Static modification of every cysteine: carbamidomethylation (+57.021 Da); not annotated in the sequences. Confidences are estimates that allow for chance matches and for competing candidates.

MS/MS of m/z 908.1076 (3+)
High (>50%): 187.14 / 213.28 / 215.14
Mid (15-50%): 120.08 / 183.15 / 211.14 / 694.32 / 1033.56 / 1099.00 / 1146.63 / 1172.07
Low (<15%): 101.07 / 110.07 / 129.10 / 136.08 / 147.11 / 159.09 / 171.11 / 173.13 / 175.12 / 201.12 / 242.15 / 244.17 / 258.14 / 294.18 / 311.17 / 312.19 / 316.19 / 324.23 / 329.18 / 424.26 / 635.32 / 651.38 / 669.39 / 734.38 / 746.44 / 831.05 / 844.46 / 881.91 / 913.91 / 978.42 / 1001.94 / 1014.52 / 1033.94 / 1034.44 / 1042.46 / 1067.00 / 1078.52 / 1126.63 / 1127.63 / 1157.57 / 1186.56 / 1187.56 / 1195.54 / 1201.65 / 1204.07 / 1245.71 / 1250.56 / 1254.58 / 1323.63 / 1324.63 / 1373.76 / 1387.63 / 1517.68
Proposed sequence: TLTPIIQEYFEHGDTNEVAEM[+15.9949]LR - high, 99%
PTMs: oxidation on M21
Precursor mass error: +2.0 ppm
Matched intensity: 64%
Bond coverage: 12 of 22
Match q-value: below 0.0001
Protein match: Programmed cell death protein 4 (PDCD4, Q53EL6)
Residues: 167-189
Species: Homo sapiens
Neutral mass: 2721.301 Da
Order not shown by the fragments: T1-L2, P4-I5, Y9-E11, G13-D14, T15-E17, A19-L22
Labelled peaks: 187.14 -> a2 | 215.14 -> b2 | 183.15 -> internal PI-CO | 211.14 -> internal PI | 694.32 -> y12++ | 120.08 -> immonium F | 1172.07 -> y20-CH4SO++ | 1099.00 -> y18++ | 242.15 -> internal IQ | 136.08 -> immonium Y | 1204.07 -> y20++ | 1187.56 -> y11-CH4SO isotope | 110.07 -> immonium H | 316.19 -> b3 | 1250.56 -> y11 | 101.07 -> immonium Q | 1186.56 -> y11-CH4SO | 175.12 -> y1 | 1067.00 -> y18-CH4SO++ | 171.11 -> internal VA | 913.91 -> y15++ | 1034.44 -> y17-NH3++ isotope | 1387.63 -> y12 | 324.23 -> internal PII | 1042.46 -> y17++ | 1078.52 -> y9 | 1254.58 -> y21++ | 635.32 -> y5 | 312.19 -> internal LTP | 1033.94 -> y17-NH3++ | 294.18 -> internal LTP-H2O | 1323.63 -> y12-CH4SO | 881.91 -> y15-CH4SO++ | 734.38 -> y6 | 1195.54 -> y20-NH3++ | 978.42 -> y16++ | 1014.52 -> y9-CH4SO

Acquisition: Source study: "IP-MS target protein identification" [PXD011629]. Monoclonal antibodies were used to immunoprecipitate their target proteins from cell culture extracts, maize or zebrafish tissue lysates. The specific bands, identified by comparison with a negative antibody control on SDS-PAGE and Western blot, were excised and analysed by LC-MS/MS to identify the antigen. The sample: material: SDS-PAGE gel band of immunoprecipitate; treatment: immunoprecipitation with monoclonal antibody; extract: antibody pull-down, in-gel digest. The digestion used trypsin. For these spectra the fragmentation method was HCD.